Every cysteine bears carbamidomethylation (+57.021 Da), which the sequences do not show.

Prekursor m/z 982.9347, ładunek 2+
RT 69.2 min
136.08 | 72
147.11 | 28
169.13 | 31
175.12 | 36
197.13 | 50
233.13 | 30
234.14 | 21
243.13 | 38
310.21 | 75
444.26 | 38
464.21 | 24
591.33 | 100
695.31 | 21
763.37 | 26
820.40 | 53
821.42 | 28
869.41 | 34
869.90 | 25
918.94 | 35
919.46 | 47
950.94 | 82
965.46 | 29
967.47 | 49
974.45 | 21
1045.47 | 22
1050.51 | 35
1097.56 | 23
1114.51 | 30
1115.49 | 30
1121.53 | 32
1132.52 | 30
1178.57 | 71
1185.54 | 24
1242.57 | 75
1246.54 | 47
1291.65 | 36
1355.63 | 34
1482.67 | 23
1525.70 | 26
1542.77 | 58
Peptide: YPDSM(ox)LGAM(ox)FGGDFPTAR
Assignment confidence: 99%
Matched intensity: 50% | Bonds covered: 10 of 17 | Protein's organism: Homo sapiens | Measured neutral mass: 1963.855 Da | Residues the ladder does not order: Y1-M5, G12-D13, P15-A17
Peak annotations:
136.08 | 72 "immonium Y"
147.11 | 28 "?"
169.13 | 31 "?"
175.12 | 36 "y1+"
197.13 | 50 "?"
233.13 | 30 "a2+"
234.14 | 21 "?"
243.13 | 38 "?"
310.21 | 75 "?"
444.26 | 38 "y4+"
464.21 | 24 "?"
591.33 | 100 "y5+"
695.31 | 21 "?"
763.37 | 26 "y7+"
820.40 | 53 "y8+"
821.42 | 28 "?"
869.41 | 34 "?"
869.90 | 25 "?"
918.94 | 35 "?"
919.46 | 47 "?"
950.94 | 82 "p-CH4SO++"
965.46 | 29 "?"
967.47 | 49 "y9+"
974.45 | 21 "?"
1045.47 | 22 "?"
1050.51 | 35 "y10-CH4SO+"
1097.56 | 23 "?"
1114.51 | 30 "y10+"
1115.49 | 30 "?"
1121.53 | 32 "?"
1132.52 | 30 "?"
1178.57 | 71 "y12-CH4SO+"
1185.54 | 24 "y11+"
1242.57 | 75 "y12+"
1246.54 | 47 "?"
1291.65 | 36 "y13-CH4SO+"
1355.63 | 34 "y13+"
1482.67 | 23 "?"
1525.70 | 26 "?"
1542.77 | 58 "?"

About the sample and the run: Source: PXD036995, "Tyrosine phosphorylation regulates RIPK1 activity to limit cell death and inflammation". The sample under study is from Homo sapiens. Sample conditions: strain: HEK293T; material: cells; genotype: overexpression of Flag-tagged human RIPK1; treatment: anti-Flag pull-down of Flag-RIPK1; extract: anti-Flag immunoprecipitate, in-gel tryptic digest. Digestion enzyme: trypsin. Mass spectrometer Orbitrap Fusion, fragmentation HCD.